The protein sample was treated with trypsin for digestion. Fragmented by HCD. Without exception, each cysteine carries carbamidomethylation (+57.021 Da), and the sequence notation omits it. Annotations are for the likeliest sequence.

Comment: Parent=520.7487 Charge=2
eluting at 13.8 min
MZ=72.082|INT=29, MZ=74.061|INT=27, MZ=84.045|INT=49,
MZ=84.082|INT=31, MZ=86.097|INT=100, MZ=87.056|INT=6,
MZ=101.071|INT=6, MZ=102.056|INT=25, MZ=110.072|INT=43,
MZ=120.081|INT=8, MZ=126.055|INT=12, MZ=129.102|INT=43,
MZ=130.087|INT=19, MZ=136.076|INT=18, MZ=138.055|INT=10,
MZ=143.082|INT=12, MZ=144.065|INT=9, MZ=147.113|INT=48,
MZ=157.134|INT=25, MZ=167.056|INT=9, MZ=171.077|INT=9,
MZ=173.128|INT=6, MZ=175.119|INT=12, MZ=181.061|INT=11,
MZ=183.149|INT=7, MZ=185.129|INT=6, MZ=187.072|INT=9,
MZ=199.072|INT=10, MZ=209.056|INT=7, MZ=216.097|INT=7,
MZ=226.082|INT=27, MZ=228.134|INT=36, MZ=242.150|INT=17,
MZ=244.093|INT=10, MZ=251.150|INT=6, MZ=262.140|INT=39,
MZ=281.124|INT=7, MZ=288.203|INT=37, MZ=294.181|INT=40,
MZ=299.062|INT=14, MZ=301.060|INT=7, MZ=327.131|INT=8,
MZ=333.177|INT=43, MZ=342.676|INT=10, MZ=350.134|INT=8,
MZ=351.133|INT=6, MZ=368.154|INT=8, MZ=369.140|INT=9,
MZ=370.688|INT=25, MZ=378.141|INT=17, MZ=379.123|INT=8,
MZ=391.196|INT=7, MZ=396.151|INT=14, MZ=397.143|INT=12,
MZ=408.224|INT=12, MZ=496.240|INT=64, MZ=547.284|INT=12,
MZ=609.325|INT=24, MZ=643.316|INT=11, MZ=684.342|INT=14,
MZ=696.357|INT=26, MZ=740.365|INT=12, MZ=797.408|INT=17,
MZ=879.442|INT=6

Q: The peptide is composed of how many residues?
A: 9 residues.

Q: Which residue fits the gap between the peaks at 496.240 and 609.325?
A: The residue matching the gap of 113.085 is leucine or isoleucine (L/I), residue mass 113.084.

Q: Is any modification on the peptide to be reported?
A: No modifications to list.

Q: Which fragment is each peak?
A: 86.10: imm L/I; 496.24: y4; 84.05: imm E-H2O; 147.11: y1; 129.10: y1-H2O; 333.18: y3; 262.14: y2; 84.08: imm K-NH3; 74.06: imm T; 226.08: b2-H2O; 696.36: y6; 102.06: a1; 609.33: y5; 130.09: y1-NH3; 136.08: imm Y; 797.41: y7; 244.09: b2; 327.13: b3-H2O; 350.13: int YAD; 216.10: a2; 87.06: imm N

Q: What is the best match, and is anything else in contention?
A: ENTSIYADK [secure]

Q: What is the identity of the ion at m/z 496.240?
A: The annotation at m/z 496.240 is y4, which stands for the last 4 residues (YADK), charge 1+.